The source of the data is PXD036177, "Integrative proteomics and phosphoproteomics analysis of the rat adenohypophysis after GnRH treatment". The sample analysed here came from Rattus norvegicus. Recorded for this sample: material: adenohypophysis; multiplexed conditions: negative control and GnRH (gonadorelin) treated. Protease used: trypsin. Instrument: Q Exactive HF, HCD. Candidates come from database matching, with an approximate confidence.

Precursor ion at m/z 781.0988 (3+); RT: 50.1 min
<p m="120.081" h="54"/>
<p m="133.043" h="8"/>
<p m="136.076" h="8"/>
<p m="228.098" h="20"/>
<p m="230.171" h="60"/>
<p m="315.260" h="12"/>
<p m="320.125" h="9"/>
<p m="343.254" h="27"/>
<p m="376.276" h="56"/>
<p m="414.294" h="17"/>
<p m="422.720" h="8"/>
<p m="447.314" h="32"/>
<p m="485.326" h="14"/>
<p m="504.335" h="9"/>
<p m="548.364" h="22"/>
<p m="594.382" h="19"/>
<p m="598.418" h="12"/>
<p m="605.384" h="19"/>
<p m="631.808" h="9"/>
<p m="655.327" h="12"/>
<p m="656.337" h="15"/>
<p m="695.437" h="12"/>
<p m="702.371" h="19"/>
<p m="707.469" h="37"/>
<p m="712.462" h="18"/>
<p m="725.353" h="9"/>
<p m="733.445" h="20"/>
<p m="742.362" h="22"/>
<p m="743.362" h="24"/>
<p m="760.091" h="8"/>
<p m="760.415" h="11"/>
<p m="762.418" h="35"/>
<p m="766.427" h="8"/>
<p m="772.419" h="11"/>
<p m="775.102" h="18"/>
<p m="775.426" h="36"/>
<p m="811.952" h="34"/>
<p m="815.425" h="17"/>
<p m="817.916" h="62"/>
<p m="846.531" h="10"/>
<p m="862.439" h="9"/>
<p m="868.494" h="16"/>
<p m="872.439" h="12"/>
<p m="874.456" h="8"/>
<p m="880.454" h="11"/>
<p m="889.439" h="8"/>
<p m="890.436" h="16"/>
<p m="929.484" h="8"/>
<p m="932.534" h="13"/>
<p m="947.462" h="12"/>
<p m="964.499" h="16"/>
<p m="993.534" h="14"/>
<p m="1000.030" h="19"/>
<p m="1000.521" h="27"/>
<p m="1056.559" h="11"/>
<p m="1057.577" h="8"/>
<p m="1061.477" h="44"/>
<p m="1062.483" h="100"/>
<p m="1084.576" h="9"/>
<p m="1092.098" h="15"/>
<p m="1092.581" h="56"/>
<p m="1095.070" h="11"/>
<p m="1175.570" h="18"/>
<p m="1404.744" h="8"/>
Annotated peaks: 376.276 y1 +K(+229.16), 447.314 y2 +A, 594.382 y3 +F, 707.469 y4 +I, 702.371 y11^2+, 815.425 y13^2+ +PE, 872.439 y14^2+ +N, 964.499 y16^2+ +AL, 1000.030 y17^2+ +A, 343.254 b1 +(+229.16)-L, 414.294 b2 +A, 485.326 b3 +A, 598.418 b4 +L, 712.462 b5 +N, 1084.576 y8-NH3, 695.437 b5-NH3, 315.260 a1, 775.102 precursor-H2O^3+, 775.426 precursor-NH3^3+, 120.081 imm F, 230.171 whole tag
Sequence: (+229.16)-LAALNPESNTSGLDIFAK(+229.16) + a sodium ion in place of a proton (+21.982 Da) (site open)
Confidence: 90%
Measured neutral mass: 2340.275 Da